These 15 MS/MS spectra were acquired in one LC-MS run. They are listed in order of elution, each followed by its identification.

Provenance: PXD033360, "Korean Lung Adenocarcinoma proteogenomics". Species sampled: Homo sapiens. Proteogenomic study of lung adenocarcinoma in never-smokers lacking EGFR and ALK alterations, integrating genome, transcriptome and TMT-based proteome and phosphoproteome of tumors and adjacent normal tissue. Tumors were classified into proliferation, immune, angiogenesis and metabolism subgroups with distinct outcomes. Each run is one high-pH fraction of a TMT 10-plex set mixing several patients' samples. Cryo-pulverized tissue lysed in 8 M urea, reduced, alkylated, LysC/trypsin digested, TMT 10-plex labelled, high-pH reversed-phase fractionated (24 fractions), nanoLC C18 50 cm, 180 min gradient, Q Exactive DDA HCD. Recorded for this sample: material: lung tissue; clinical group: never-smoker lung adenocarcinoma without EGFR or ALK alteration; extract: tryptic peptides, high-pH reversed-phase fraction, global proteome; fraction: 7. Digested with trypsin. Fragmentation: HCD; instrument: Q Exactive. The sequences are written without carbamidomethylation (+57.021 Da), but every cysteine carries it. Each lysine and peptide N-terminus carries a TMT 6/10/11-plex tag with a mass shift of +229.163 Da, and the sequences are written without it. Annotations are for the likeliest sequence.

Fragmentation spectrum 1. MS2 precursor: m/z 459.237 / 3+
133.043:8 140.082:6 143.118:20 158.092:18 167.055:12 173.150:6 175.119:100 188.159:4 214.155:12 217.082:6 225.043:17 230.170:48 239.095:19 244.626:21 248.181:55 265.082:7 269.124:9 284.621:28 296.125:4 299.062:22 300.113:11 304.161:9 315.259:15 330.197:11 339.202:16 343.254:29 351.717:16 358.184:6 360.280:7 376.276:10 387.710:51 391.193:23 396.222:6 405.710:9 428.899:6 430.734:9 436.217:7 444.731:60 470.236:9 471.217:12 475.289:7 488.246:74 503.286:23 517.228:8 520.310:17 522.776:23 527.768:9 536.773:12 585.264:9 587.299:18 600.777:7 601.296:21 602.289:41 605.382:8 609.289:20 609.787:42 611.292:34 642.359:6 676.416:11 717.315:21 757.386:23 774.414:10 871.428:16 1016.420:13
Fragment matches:
| m/z | ion |
|---|---|
| 175.119 | y1 +R |
| 304.161 | y2 +E |
| 391.193 | y3 +S |
| 488.246 | y4 +P |
| 244.626 | y4++ |
| 602.289 | y5 +N |
| 717.315 | y6 +D |
| 517.228 | y8++ +CR |
| 343.254 | b1 +L |
| 503.286 | b2 +C |
| 330.197 | b3++ +R |
| 774.414 | b4 +D |
| 387.710 | b4++ |
| 444.731 | b5++ +N |
| 536.773 | b7++ +PS |
| 601.296 | b8++ +E |
| 158.092 | y1-NH3 |
| 470.236 | y4-H2O |
| 471.217 | y4-NH3 |
| 585.264 | y5-NH3 |
| 1016.420 | y8-NH3 |
| 642.359 | b3-NH3 |
| 757.386 | b4-NH3 |
| 871.428 | b5-NH3 |
| 436.217 | b5-NH3++ |
| 527.768 | b7-H2O++ |
| 315.259 | a1 |
| 475.289 | a2 |
| 217.082 | int SE |
| 133.043 | imm C(cam) |
| 230.170 | tag ion |
Interpretation: LCRDNPSER (almost certain, 99%)
Modifications: only the fixed ones
Species: Homo sapiens

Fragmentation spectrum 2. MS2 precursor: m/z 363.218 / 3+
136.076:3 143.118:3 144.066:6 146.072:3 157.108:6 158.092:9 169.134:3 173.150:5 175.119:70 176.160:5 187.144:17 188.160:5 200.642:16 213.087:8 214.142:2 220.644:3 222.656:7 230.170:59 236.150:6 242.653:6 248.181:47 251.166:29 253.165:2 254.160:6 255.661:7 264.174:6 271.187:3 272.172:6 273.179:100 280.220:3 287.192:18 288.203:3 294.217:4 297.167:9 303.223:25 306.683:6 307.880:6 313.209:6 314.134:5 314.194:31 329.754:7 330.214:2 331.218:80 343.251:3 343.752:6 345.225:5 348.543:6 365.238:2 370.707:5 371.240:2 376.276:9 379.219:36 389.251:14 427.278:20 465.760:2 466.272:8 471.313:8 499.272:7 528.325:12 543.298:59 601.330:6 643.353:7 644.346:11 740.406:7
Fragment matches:
| m/z | ion |
|---|---|
| 175.119 | y1 +R |
| 222.656 | y3++ +IR |
| 273.179 | y4++ +T |
| 379.219 | y6++ +PD |
| 331.218 | b1 +T |
| 543.298 | b3 +PD |
| 644.346 | b4 +T |
| 157.108 | y1-H2O |
| 158.092 | y1-NH3 |
| 313.209 | y2-H2O |
| 314.194 | y2-NH3 |
| 427.278 | y3-NH3 |
| 214.142 | y3-NH3++ |
| 528.325 | y4-NH3 |
| 264.174 | y4-H2O++ |
| 643.353 | y5-NH3 |
| 740.406 | y6-NH3 |
| 370.707 | y6-NH3++ |
| 303.223 | a1 |
| 213.087 | int PD |
| 314.134 | int PDT |
| 371.240 | int TIR |
| 230.170 | tag ion |
Interpretation: TPDTIRR (highly likely, 95%)
Modifications: only the fixed ones
Species: Homo sapiens

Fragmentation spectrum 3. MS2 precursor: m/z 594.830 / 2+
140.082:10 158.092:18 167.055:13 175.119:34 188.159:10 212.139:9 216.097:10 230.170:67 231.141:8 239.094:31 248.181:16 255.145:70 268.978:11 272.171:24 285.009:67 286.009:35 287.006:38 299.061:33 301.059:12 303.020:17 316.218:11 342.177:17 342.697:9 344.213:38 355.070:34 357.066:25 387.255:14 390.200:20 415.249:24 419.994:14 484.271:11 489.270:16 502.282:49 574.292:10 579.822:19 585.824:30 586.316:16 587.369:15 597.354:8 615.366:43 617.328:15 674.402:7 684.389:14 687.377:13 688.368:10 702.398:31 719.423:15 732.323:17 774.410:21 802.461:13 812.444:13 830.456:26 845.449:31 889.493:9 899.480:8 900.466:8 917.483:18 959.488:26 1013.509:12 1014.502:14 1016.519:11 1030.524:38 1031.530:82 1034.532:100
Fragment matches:
| m/z | ion |
|---|---|
| 175.119 | y1 +R |
| 272.171 | y2 +P |
| 574.292 | y5 +SQS |
| 687.377 | y6 +L |
| 774.410 | y7 +S |
| 845.449 | y8 +A |
| 344.213 | b1 +N |
| 415.249 | b2 +A |
| 502.282 | b3 +S |
| 615.366 | b4 +L |
| 702.398 | b5 +S |
| 830.456 | b6 +Q |
| 917.483 | b7 +S |
| 158.092 | y1-NH3 |
| 255.145 | y2-NH3 |
| 342.177 | y3-NH3 |
| 484.271 | b3-H2O |
| 597.354 | b4-H2O |
| 684.389 | b5-H2O |
| 812.444 | b6-H2O |
| 899.480 | b7-H2O |
| 900.466 | b7-NH3 |
| 316.218 | a1 |
| 387.255 | a2 |
| 587.369 | a4 |
| 674.402 | a5 |
| 802.461 | a6 |
| 889.493 | a7 |
| 585.824 | p-H2O++ |
| 586.316 | p-NH3++ |
| 230.170 | tag ion |
Interpretation: NASLSQSPR (almost certain, 99%)
Modifications: only the fixed ones
Species: Homo sapiens

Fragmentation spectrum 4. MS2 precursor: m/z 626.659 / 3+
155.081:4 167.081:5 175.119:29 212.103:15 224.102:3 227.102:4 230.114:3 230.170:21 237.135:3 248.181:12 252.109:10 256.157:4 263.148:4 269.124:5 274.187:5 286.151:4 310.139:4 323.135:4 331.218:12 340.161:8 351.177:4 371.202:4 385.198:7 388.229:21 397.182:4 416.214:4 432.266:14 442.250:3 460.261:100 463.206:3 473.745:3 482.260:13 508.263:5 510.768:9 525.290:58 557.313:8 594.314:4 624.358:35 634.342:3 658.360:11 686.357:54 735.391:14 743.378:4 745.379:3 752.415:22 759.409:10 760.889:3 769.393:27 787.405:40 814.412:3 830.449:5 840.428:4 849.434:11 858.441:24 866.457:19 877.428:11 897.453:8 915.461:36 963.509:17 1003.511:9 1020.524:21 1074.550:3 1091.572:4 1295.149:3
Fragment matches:
| m/z | ion |
|---|---|
| 175.119 | y1 +R |
| 274.187 | y2 +V |
| 388.229 | y3 +N |
| 525.290 | y4 +H |
| 263.148 | y4++ |
| 624.358 | y5 +V |
| 752.415 | y6 +Q |
| 866.457 | y7 +N |
| 963.509 | y8 +P |
| 482.260 | y8++ |
| 1020.524 | y9 +G |
| 510.768 | y9++ |
| 1091.572 | y10 +A |
| 331.218 | b1 +T |
| 460.261 | b2 +E |
| 557.313 | b3 +P |
| 686.357 | b4 +E |
| 787.405 | b5 +T |
| 858.441 | b6 +A |
| 915.461 | b7 +G |
| 371.202 | y3-NH3 |
| 508.263 | y4-NH3 |
| 735.391 | y6-NH3 |
| 849.434 | y7-NH3 |
| 473.745 | y8-NH3++ |
| 1003.511 | y9-NH3 |
| 1074.550 | y10-NH3 |
| 442.250 | b2-H2O |
| 769.393 | b5-H2O |
| 840.428 | b6-H2O |
| 897.453 | b7-H2O |
| 432.266 | a2 |
| 658.360 | a4 |
| 759.409 | a5 |
| 830.449 | a6 |
| 155.081 | int GP |
| 212.103 | int PN |
| 227.102 | int EP |
| 230.114 | int TAG |
| 237.135 | int VH |
| 252.109 | int HN |
| 269.124 | int GPN |
| 340.161 | int PNQ |
| 351.177 | int VHN |
| 397.182 | int GPNQ |
| 230.170 | tag ion |
Interpretation: TEPETAGPNQVHNVR (almost certain, 99%)
Modifications: only the fixed ones
Species: Homo sapiens

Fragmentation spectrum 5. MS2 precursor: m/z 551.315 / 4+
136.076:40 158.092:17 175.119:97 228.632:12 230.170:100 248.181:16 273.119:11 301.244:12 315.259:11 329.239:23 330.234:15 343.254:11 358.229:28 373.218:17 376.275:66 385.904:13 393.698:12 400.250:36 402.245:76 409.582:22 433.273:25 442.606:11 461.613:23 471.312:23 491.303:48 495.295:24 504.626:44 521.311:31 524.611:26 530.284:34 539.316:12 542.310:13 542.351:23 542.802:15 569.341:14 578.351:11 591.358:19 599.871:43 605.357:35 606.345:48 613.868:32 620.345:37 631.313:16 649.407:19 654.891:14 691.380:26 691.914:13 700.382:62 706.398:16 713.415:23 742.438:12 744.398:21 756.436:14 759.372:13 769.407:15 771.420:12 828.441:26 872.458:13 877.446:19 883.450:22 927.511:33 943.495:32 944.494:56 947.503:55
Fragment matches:
| m/z | ion |
|---|---|
| 376.275 | y1 +K |
| 491.303 | y2 +D |
| 620.345 | y3 +E |
| 691.380 | y4 +A |
| 877.446 | y6 +GE |
| 578.351 | b9++ |
| 385.904 | b9+++ |
| 613.868 | b10++ +A |
| 409.582 | b10+++ |
| 442.606 | b11+++ +V |
| 691.914 | b12++ +G |
| 461.613 | b12+++ |
| 756.436 | b13++ +E |
| 504.626 | b13+++ |
| 521.311 | b8-NH3++ |
| 569.341 | b9-H2O++ |
| 605.357 | b10-NH3++ |
| 654.891 | b11-NH3++ |
| 230.170 | tag ion |
Interpretation: GPPRPRPAPAVGEAEDK (almost certain, 99%)
Modifications: only the fixed ones
Species: Homo sapiens

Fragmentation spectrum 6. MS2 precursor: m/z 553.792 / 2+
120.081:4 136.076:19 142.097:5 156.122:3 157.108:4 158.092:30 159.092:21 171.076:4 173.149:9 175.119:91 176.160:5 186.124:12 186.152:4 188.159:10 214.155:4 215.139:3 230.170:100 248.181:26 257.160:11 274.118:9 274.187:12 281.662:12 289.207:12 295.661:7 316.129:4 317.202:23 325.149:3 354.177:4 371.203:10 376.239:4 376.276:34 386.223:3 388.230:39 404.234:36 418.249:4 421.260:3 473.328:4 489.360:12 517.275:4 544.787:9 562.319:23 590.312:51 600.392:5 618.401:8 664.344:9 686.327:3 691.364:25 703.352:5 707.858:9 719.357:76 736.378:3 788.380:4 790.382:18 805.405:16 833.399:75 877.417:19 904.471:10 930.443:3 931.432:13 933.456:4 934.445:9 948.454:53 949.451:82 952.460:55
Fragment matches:
| m/z | ion |
|---|---|
| 175.119 | y1 +R |
| 274.187 | y2 +V |
| 388.230 | y3 +N |
| 517.275 | y4 +E |
| 703.352 | y5 +W |
| 790.382 | y6 +S |
| 317.202 | b1 +S |
| 404.234 | b2 +S |
| 590.312 | b3 +W |
| 719.357 | b4 +E |
| 833.399 | b5 +N |
| 157.108 | y1-H2O |
| 158.092 | y1-NH3 |
| 257.160 | y2-NH3 |
| 371.203 | y3-NH3 |
| 686.327 | y5-NH3 |
| 386.223 | b2-H2O |
| 289.207 | a1 |
| 376.239 | a2 |
| 562.319 | a3 |
| 691.364 | a4 |
| 805.405 | a5 |
| 544.787 | p-H2O++ |
| 274.118 | int SW |
| 316.129 | int WE |
| 159.092 | imm W |
| 230.170 | tag ion |
Interpretation: SSWENVR (almost certain, 99%)
Modifications: only the fixed ones
Species: Homo sapiens

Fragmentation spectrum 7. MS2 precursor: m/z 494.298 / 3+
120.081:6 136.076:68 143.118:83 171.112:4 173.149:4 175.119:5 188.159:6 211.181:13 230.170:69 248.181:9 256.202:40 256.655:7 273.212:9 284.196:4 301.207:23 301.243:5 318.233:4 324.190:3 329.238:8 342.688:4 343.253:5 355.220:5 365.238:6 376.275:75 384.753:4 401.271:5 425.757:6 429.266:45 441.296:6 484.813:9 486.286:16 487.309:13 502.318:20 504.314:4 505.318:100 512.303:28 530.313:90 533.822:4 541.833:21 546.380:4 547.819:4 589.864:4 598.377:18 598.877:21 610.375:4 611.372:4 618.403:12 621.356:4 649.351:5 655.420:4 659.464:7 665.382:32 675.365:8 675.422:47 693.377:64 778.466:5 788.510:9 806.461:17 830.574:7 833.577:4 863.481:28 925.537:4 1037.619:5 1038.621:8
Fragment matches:
| m/z | ion |
|---|---|
| 376.275 | y1 +K |
| 505.318 | y2 +E |
| 618.403 | y3 +I |
| 675.422 | y4 +G |
| 788.510 | y5 +L |
| 301.207 | b1 +A |
| 429.266 | b2 +Q |
| 530.313 | b3 +T |
| 693.377 | b4 +Y |
| 806.461 | b5 +L |
| 863.481 | b6 +G |
| 487.309 | y2-H2O |
| 512.303 | b3-H2O |
| 675.365 | b4-H2O |
| 273.212 | a1 |
| 401.271 | a2 |
| 502.318 | a3 |
| 665.382 | a4 |
| 778.466 | a5 |
| 143.118 | int LG-CO |
| 171.112 | int LG |
| 284.196 | int LGI |
| 136.076 | imm Y |
| 230.170 | tag ion |
Interpretation: AQTYLGIEK (almost certain, 99%)
Modifications: only the fixed ones
Species: Homo sapiens

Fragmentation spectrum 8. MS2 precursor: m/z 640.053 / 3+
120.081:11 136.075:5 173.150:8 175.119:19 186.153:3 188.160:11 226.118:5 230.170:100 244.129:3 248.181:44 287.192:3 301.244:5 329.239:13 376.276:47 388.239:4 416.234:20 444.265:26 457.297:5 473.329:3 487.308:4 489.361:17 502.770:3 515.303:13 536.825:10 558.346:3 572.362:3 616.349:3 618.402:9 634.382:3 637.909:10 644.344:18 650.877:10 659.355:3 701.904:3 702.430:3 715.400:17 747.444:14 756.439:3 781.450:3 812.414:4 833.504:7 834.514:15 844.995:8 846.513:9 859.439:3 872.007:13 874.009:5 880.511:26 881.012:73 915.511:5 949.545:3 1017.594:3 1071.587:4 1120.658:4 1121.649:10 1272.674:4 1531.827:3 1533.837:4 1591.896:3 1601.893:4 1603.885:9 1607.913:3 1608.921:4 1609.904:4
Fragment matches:
| m/z | ion |
|---|---|
| 376.276 | y1 +K |
| 489.361 | y2 +L |
| 618.402 | y3 +E |
| 747.444 | y4 +E |
| 846.513 | y5 +V |
| 637.909 | y7++ +AK |
| 702.430 | y8++ +E |
| 287.192 | b1 +G |
| 416.234 | b2 +E |
| 515.303 | b3 +V |
| 644.344 | b4 +E |
| 536.825 | b6++ +AK |
| 650.877 | b8++ +VE |
| 715.400 | b9++ +E |
| 388.239 | a2 |
| 487.308 | a3 |
| 616.349 | a4 |
| 634.382 | p-NH3+++ |
| 558.346 | int EAK |
| 230.170 | tag ion |
Interpretation: GEVEAKVEELK (almost certain, 99%)
Modifications: only the fixed ones
Species: Homo sapiens

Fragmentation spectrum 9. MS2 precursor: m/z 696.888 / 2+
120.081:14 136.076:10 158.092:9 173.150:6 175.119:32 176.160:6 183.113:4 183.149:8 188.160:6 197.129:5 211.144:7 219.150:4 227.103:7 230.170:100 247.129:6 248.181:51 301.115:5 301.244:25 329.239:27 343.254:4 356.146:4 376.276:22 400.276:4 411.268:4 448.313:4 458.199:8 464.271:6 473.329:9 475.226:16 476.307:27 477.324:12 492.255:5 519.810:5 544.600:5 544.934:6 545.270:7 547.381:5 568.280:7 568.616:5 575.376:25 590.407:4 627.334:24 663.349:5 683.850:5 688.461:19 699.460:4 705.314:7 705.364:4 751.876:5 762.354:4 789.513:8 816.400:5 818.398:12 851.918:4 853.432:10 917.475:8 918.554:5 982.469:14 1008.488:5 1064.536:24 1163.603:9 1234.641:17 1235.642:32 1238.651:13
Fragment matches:
| m/z | ion |
|---|---|
| 175.119 | y1 +R |
| 475.226 | y4 +NGE |
| 705.314 | y6 +TE |
| 818.398 | y7 +L |
| 917.475 | y8 +V |
| 1064.536 | y9 +F |
| 329.239 | b1 +V |
| 476.307 | b2 +F |
| 575.376 | b3 +V |
| 688.461 | b4 +L |
| 789.513 | b5 +T |
| 918.554 | b6 +E |
| 158.092 | y1-NH3 |
| 458.199 | y4-NH3 |
| 301.244 | a1 |
| 448.313 | a2 |
| 547.381 | a3 |
| 301.115 | int ENG |
| 120.081 | imm F |
| 230.170 | tag ion |
Interpretation: VFVLTENGER (almost certain, 99%)
Modifications: only the fixed ones
Species: Homo sapiens

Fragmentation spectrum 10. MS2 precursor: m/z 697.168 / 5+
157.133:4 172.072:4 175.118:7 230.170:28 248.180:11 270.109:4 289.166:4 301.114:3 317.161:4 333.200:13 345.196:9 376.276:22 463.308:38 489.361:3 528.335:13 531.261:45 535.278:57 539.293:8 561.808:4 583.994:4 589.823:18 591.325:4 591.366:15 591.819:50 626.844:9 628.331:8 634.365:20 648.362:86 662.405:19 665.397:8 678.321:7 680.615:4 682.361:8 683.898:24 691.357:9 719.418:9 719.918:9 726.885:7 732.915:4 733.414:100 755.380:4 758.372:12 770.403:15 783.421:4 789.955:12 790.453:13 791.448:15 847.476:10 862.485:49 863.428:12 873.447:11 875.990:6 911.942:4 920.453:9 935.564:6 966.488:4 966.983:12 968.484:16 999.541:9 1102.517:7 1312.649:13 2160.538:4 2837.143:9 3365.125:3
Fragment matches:
| m/z | ion |
|---|---|
| 376.276 | y1 +K |
| 463.308 | y2 +S |
| 591.366 | y3 +Q |
| 662.405 | y4 +A |
| 791.448 | y5 +E |
| 862.485 | y6 +A |
| 999.541 | y7 +H |
| 628.331 | y28^5 |
| 345.196 | b1 +D |
| 531.261 | b3 +AD |
| 535.278 | b8++ |
| 591.819 | b9++ +I |
| 648.362 | b10++ +I |
| 733.414 | b12++ +VA |
| 789.955 | b13++ +I |
| 783.421 | b5-NH3 |
| 172.072 | int NG |
| 270.109 | int PGD |
| 301.114 | int NGE |
| 230.170 | tag ion |
| 790.453 | b13++ isotope |
Interpretation: DADLRPGDIIVAINGESAEGM(ox)LHAEAQSK (almost certain, 99%)
Modifications: oxidation on M21
Species: Homo sapiens

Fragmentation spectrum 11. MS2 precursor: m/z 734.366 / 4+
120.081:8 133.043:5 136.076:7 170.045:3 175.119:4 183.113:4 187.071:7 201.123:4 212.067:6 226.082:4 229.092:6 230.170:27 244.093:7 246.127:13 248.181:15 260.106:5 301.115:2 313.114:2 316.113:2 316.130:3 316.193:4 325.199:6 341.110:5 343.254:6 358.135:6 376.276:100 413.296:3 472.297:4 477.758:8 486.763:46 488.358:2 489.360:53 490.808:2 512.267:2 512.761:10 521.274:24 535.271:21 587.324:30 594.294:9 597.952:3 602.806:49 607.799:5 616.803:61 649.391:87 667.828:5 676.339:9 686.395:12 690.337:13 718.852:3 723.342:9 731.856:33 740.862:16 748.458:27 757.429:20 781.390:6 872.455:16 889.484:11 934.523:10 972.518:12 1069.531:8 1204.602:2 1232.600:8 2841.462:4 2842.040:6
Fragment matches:
| m/z | ion |
|---|---|
| 376.276 | y1 +K |
| 489.360 | y2 +I |
| 649.391 | y3 +C |
| 325.199 | y3++ |
| 748.458 | y4 +V |
| 934.523 | y6 +GE |
| 343.254 | b1 +L |
| 472.297 | b2 +E |
| 587.324 | b3 +D |
| 686.395 | b4 +V |
| 757.429 | b5 +A |
| 872.455 | b6 +D |
| 1069.531 | b8-CH4SO |
| 1232.600 | b9-CH4SO |
| 183.113 | int TV-H2O |
| 187.071 | int AD |
| 201.123 | int TV |
| 226.082 | int NE-H2O |
| 229.092 | int NN |
| 244.093 | int NE |
| 260.106 | int VC |
| 301.115 | int NEG |
| 316.113 | int EGE |
| 358.135 | int NNE |
| 120.081 | imm F |
| 133.043 | imm C(cam) |
| 136.076 | imm Y |
| 230.170 | tag ion |
Interpretation: LEDVADM(ox)NYFTVNNEGEVCIK (highly likely, 90%)
Modifications: oxidation on M7
Species: Homo sapiens

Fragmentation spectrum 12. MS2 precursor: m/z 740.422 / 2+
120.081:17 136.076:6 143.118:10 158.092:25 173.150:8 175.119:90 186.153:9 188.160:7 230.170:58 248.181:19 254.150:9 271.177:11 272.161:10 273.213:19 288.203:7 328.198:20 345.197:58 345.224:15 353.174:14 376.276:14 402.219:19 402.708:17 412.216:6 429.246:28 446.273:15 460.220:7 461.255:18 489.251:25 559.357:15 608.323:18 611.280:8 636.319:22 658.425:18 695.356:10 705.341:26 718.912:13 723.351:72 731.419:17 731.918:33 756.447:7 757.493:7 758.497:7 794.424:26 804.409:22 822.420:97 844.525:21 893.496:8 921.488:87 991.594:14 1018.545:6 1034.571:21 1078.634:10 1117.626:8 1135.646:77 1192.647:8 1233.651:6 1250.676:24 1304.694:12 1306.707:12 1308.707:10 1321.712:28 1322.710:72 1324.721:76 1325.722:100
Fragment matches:
| m/z | ion |
|---|---|
| 175.119 | y1 +R |
| 288.203 | y2 +L |
| 345.224 | y3 +G |
| 446.273 | y4 +T |
| 559.357 | y5 +I |
| 658.425 | y6 +V |
| 757.493 | y7 +V |
| 844.525 | y8 +S |
| 991.594 | y9 +F |
| 1078.634 | y10 +S |
| 1135.646 | y11 +G |
| 345.197 | b1 +D |
| 402.219 | b2 +G |
| 489.251 | b3 +S |
| 636.319 | b4 +F |
| 723.351 | b5 +S |
| 822.420 | b6 +V |
| 921.488 | b7 +V |
| 1034.571 | b8 +I |
| 1192.647 | b10 +TG |
| 158.092 | y1-NH3 |
| 271.177 | y2-NH3 |
| 328.198 | y3-NH3 |
| 429.246 | y4-NH3 |
| 705.341 | b5-H2O |
| 804.409 | b6-H2O |
| 461.255 | a3 |
| 608.323 | a4 |
| 695.356 | a5 |
| 794.424 | a6 |
| 893.496 | a7 |
| 731.419 | p-H2O++ |
| 254.150 | int ITG-H2O |
| 272.161 | int ITG |
| 120.081 | imm F |
| 230.170 | tag ion |
Interpretation: DGSFSVVITGLR (almost certain, 99%)
Modifications: only the fixed ones
Species: Homo sapiens

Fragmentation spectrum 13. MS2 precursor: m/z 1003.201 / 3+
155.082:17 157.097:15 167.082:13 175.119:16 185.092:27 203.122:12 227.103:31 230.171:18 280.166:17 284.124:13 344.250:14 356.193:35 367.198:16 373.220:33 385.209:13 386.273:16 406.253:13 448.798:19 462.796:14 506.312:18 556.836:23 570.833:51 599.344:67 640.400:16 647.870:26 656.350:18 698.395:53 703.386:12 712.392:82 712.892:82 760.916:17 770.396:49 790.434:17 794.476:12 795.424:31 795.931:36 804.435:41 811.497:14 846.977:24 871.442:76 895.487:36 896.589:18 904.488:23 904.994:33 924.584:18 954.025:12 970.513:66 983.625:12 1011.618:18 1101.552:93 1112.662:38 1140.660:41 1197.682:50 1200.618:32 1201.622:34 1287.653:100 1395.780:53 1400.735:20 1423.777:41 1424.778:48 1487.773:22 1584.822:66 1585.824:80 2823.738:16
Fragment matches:
| m/z | ion |
|---|---|
| 175.119 | y1 +R |
| 373.220 | y3 +PT |
| 656.350 | y5 +PW |
| 770.396 | y7 +GG |
| 871.442 | y8 +T |
| 970.513 | y9 +V |
| 1101.552 | y10 +M |
| 1200.618 | y11 +V |
| 1287.653 | y12 +S |
| 1400.735 | y13 +I |
| 1487.773 | y14 +S |
| 1584.822 | y15 +P |
| 386.273 | b1 +R |
| 811.497 | b6 |
| 406.253 | b6++ |
| 924.584 | b7 +L |
| 462.796 | b7++ |
| 1011.618 | b8 +S |
| 506.312 | b8++ |
| 1140.660 | b9 +E |
| 570.833 | b9++ |
| 1197.682 | b10 +G |
| 599.344 | b10++ |
| 647.870 | b11++ +P |
| 1423.777 | b12 +E |
| 712.392 | b12++ |
| 760.916 | b13++ +P |
| 804.435 | b14++ +S |
| 904.488 | b16++ +IS |
| 954.025 | b17++ +V |
| 356.193 | y3-NH3 |
| 640.400 | b4-NH3 |
| 794.476 | b6-NH3 |
| 703.386 | b12-H2O++ |
| 795.424 | b14-H2O++ |
| 895.487 | b16-H2O++ |
| 896.589 | a7 |
| 983.625 | a8 |
| 1112.662 | a9 |
| 1395.780 | a12 |
| 155.082 | int GP |
| 157.097 | int PS-CO |
| 167.082 | int PS-H2O |
| 185.092 | int PS |
| 227.103 | int PE |
| 284.124 | int EGP |
| 385.209 | int PSIS |
| 230.171 | tag ion |
| 712.892 | b12++ isotope |
| 795.931 | b14-H2O++ isotope |
| 904.994 | b16++ isotope |
| 1201.622 | y11 isotope |
| 1424.778 | b12 isotope |
| 1585.824 | y15 isotope |
Interpretation: RLTGPGLSEGPEPSISVMVTGGPWPTR (almost certain, 99%)
Modifications: only the fixed ones
Species: Homo sapiens

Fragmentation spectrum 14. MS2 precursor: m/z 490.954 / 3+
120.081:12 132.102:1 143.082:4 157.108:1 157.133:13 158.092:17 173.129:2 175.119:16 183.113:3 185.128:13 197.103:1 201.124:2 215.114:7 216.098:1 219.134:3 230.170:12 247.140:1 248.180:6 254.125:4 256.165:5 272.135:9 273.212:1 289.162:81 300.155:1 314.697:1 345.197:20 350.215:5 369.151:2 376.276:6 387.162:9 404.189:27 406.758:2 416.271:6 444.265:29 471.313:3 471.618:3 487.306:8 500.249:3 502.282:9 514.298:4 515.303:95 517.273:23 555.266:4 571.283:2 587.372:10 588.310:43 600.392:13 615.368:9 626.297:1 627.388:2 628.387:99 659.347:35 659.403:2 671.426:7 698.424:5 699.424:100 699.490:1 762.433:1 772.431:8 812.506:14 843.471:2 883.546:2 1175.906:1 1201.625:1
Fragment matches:
| m/z | ion |
|---|---|
| 175.119 | y1 +R |
| 289.162 | y3 +GG |
| 404.189 | y4 +D |
| 517.273 | y5 +L |
| 588.310 | y6 +A |
| 659.347 | y7 +A |
| 772.431 | y8 +L |
| 843.471 | y9 +A |
| 514.298 | y11++ +AL |
| 345.197 | b1 +D |
| 444.265 | b2 +V |
| 515.303 | b3 +A |
| 628.387 | b4 +L |
| 699.424 | b5 +A |
| 812.506 | b6 +L |
| 883.546 | b7 +A |
| 157.108 | y1-H2O |
| 158.092 | y1-NH3 |
| 215.114 | y2-NH3 |
| 272.135 | y3-NH3 |
| 387.162 | y4-NH3 |
| 500.249 | y5-NH3 |
| 571.283 | y6-NH3 |
| 416.271 | a2 |
| 487.306 | a3 |
| 600.392 | a4 |
| 671.426 | a5 |
| 143.082 | int AA |
| 157.133 | int AL-CO |
| 185.128 | int AL |
| 256.165 | int ALA |
| 300.155 | int ALD |
| 230.170 | tag ion |
Interpretation: DVALALAALDGGR (almost certain, 99%)
Modifications: only the fixed ones
Species: Homo sapiens

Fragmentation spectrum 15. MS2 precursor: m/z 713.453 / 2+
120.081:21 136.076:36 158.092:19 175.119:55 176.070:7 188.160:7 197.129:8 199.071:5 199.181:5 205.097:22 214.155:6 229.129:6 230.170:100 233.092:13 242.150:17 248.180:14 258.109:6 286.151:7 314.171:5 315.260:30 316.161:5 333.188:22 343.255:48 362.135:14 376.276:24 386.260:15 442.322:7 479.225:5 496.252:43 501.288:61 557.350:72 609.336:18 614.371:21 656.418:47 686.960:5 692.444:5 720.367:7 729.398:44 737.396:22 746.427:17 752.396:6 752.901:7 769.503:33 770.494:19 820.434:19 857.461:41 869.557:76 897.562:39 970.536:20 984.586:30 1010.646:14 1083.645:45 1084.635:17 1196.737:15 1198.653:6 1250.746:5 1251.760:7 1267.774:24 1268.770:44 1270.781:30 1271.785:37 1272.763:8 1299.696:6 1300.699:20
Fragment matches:
| m/z | ion |
|---|---|
| 175.119 | y1 +R |
| 770.494 | y6 |
| 869.557 | y7 +V |
| 984.586 | y8 +D |
| 1083.645 | y9 +V |
| 343.255 | b1 +L |
| 442.322 | b2 +V |
| 557.350 | b3 +D |
| 656.418 | b4 +V |
| 769.503 | b5 +L |
| 897.562 | b6 +Q |
| 1010.646 | b7 +L |
| 158.092 | y1-NH3 |
| 286.151 | y2-NH3 |
| 315.260 | a1 |
| 314.171 | int VDV |
| 230.170 | tag ion |
Interpretation: LVDVLQLLQR (almost certain, 99%)
Modifications: only the fixed ones
Species: Homo sapiens